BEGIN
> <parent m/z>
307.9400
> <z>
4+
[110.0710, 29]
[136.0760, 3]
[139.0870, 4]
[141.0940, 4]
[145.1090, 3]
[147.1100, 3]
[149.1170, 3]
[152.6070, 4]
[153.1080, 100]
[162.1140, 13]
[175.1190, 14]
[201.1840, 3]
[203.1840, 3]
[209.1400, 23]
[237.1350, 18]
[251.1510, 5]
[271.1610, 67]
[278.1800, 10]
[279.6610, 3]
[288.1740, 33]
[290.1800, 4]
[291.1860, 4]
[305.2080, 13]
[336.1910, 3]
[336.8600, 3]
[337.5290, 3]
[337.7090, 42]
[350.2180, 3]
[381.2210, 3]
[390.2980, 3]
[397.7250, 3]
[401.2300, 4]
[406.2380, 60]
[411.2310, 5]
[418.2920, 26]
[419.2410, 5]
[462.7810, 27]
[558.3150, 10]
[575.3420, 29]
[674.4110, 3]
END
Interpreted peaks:
110.0710 imm H
175.1190 y(1)
209.1400 int. HV-CO
237.1350 int. HV
271.1610 y(6) 3+
278.1800 b(2) 2+
279.6610 y(4)-NH3 2+
288.1740 y(4) 2+
337.7090 y(5) 2+
390.2980 a(1)
397.7250 y(6)-NH3 2+
401.2300 int. PFR
406.2380 y(6) 2+
418.2920 b(1)
558.3150 y(4)-NH3
575.3420 y(4)
674.4110 y(5)
Assignment: [iTRAQ8plex]-LHVPFRR, 75%

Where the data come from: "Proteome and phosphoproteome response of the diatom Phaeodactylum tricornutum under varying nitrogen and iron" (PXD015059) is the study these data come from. Organism: Phaeodactylum tricornutum. Experimental condition: material: cells. Proteins were cut into peptides with trypsin. The measurements were made on LTQ Orbitrap Velos.